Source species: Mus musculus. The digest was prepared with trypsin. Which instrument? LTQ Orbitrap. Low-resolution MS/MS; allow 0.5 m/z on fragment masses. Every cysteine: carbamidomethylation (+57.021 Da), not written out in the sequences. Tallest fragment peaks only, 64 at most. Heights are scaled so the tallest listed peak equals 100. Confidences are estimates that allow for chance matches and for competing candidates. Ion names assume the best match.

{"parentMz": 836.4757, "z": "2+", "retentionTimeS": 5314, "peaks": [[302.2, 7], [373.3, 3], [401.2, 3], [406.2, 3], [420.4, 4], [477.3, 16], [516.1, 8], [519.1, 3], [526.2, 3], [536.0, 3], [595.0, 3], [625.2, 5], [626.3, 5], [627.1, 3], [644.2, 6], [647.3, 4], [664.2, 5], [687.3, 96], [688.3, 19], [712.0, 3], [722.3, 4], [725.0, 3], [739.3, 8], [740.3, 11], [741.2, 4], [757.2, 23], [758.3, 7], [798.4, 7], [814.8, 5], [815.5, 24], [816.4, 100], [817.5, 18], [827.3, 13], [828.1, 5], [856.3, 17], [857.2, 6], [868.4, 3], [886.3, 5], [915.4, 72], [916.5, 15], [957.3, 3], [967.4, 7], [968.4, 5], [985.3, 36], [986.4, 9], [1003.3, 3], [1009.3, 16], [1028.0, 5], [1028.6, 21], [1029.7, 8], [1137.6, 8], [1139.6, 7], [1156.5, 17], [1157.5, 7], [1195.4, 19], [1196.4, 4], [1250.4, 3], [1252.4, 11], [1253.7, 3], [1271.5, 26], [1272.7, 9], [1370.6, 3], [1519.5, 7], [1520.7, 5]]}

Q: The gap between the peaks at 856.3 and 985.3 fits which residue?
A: Gap: 129.0 | Match: glutamate (E) | Residue mass: 129.0

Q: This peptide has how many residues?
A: It contains 16 residues.

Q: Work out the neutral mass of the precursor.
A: First m/z − 1.00728, then × 2: 1670.937 Da.

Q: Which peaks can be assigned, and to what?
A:
| m/z | ion |
|---|---|
| 477.3 | y5 |
| 687.3 | y7 +PL |
| 816.4 | y8 +E |
| 915.4 | y9 +V |
| 1028.6 | y10 +L |
| 1156.5 | y11 +Q |
| 1271.5 | y12 +D |
| 1370.6 | y13 +V |
| 401.2 | b4 |
| 516.1 | b5 +D |
| 644.2 | b6 +Q |
| 757.2 | b7 +L |
| 856.3 | b8 +V |
| 985.3 | b9 +E |
| 1195.4 | b11 +PL |
| 1252.4 | b12 +G |
| 798.4 | y8-H2O |
| 1139.6 | y11-NH3 |
| 739.3 | b7-H2O |
| 740.3 | b7-NH3 |
| 967.4 | b9-H2O |
| 827.3 | precursor-H2O++ |
| 688.3 | y7 13C |
| 741.2 | b7-NH3 13C |
| 758.3 | b7 13C |
| 817.5 | y8 13C |
| 857.2 | b8 13C |
| 916.5 | y9 13C |
| 986.4 | b9 13C |
| 1029.7 | y10 13C |
| 1157.5 | y11 13C |
| 1196.4 | b11 13C |
| 1272.7 | y12 13C |

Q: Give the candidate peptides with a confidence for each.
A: MGLVDQLVEPLGPGIK[Label:13C(6)]
Chance of being right: 0.99

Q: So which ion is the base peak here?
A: m/z 816.4 represents y8, namely the last 8 residues (EPLGPGIK), charge 1+.

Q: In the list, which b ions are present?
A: b4, b5, b6, b7, b8, b9, b11 and b12.

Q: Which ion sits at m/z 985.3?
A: That peak, m/z 985.3, is b9: the first 9 residues (MGLVDQLVE), charge 1+.